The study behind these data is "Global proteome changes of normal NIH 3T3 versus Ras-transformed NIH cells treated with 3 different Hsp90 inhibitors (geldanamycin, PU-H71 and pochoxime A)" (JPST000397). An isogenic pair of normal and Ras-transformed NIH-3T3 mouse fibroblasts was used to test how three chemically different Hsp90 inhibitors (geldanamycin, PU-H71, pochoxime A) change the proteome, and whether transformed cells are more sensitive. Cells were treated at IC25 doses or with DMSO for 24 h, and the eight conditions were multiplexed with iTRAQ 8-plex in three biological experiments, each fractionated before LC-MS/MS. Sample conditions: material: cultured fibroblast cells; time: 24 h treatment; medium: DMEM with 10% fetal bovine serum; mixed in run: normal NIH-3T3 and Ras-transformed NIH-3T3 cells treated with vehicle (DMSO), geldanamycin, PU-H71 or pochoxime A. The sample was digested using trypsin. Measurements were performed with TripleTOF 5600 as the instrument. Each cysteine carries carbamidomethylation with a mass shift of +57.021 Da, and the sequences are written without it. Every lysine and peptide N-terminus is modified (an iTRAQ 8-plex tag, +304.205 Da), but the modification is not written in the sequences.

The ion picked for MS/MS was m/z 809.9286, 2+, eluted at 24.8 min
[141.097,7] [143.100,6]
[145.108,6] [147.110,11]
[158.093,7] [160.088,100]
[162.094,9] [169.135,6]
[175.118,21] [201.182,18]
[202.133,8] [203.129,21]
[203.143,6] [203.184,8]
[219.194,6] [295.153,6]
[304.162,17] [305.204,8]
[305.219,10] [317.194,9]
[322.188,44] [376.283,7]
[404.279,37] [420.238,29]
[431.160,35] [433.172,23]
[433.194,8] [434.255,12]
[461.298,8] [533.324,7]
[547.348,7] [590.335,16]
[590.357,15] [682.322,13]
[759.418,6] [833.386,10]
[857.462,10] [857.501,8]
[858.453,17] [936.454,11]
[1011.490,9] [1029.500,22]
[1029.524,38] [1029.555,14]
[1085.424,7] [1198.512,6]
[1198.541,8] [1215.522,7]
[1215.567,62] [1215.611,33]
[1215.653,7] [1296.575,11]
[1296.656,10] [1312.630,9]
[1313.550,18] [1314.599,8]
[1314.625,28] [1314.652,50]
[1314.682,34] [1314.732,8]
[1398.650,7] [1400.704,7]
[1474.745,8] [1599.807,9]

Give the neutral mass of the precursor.
The value is 1617.843 Da, the product of (m/z − 1.00728) and 2.

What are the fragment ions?
y1 +R 175.118
y2 +E 304.162
y3 +E 433.194
y7 833.386
y9 +PV 1029.524
y11 +GE 1215.567
b1 +V 404.279
b2 +G 461.298
b3 +E 590.335
b6 +PVA 857.501
y1-NH3 158.093
y9-H2O 1011.490
y11-NH3 1198.541
a1 376.283

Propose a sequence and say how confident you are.
VGEPVALSEEER
ID confidence: 0.99